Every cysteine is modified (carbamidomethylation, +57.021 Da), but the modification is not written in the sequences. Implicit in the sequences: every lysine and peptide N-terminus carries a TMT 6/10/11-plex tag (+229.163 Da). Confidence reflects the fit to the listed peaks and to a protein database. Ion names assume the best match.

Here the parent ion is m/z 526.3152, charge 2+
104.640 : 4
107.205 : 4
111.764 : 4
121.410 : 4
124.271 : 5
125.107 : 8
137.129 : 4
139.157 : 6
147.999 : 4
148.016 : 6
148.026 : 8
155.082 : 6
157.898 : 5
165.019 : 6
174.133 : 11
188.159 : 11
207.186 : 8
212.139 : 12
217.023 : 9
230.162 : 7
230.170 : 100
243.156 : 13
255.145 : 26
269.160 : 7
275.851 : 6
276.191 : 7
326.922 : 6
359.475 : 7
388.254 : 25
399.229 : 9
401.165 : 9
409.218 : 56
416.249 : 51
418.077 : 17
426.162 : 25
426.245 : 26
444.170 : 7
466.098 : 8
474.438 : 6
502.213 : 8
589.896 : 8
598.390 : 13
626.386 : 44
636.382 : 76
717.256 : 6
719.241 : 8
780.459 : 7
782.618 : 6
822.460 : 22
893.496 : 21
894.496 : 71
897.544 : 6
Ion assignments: 230.170 intact tag, 255.145 y2-NH3, 388.254 a1, 409.218 y4-NH3, 416.249 b1, 426.245 y4, 598.390 a3, 626.386 b3, 636.382 y6, 780.459 b5
Peptide call: WPIPGPR
Conf.: 55%
Measured neutral mass: 1050.616 Da

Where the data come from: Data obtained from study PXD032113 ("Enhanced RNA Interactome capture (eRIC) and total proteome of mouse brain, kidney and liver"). The sample derives from Mus musculus. Recorded for this sample: strain: C57BL/6J; genotype: wild type. Cleavage enzyme: trypsin. Measurements were performed with Orbitrap Fusion Lumos as the instrument.